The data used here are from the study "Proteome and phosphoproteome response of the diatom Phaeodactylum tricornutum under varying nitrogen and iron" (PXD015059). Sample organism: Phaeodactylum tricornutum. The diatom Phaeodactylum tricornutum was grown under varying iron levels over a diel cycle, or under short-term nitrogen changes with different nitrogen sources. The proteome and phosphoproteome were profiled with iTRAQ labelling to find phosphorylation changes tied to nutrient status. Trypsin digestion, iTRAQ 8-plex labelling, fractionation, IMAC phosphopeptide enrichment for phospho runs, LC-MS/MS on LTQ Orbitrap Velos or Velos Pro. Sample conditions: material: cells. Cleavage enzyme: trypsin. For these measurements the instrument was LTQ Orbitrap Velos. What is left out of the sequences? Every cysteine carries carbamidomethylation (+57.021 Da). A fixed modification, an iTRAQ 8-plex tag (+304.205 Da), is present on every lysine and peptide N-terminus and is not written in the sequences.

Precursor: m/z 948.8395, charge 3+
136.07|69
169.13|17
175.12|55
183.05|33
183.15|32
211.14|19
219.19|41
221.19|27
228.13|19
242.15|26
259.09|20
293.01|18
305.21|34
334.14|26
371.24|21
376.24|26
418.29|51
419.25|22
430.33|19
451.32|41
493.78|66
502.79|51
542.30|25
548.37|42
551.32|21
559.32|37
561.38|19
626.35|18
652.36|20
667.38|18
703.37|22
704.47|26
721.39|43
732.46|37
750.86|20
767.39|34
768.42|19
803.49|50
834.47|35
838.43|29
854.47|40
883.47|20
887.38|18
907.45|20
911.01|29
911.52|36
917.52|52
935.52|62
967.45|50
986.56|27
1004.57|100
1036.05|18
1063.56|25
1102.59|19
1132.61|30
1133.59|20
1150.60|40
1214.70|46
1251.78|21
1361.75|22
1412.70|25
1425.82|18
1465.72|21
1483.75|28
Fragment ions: 175.12 [y1+] | 721.39 [y7+] | 834.47 [y8+] | 935.52 [y9+] | 1063.56 [y10+] | 1150.60 [y11+] | 1412.70 [y13+] | 1483.75 [y14+] | 418.29 [b1+] | 732.46 [b4+] | 803.49 [b5+] | 1004.57 [b7+] | 1214.70 [b9+] | 1361.75 [b10+] | 371.24 [y3-H2O+] | 559.32 [y5-H2O+] | 703.37 [y7-H2O+] | 1133.59 [y11-NH3+] | 1465.72 [y14-H2O+] | 986.56 [b7-H2O+] | 704.47 [a4+] | 183.15 [internal PI-CO] | 211.14 [internal PI] | 334.14 [internal FAD]
Leading candidate: INSIANSPIFADFSQTLSGTSTIR
Match probability: 99%
Modified residues: only the fixed ones; Monoisotopic mass: 2843.4972 Da; Mass error: -0.2 ppm; Matched intensity: 43%; Measured neutral mass: 2843.497 Da; Stretches of unproven order: N2-I4, N6-S7, P8-I9, D12-F13, S18-I23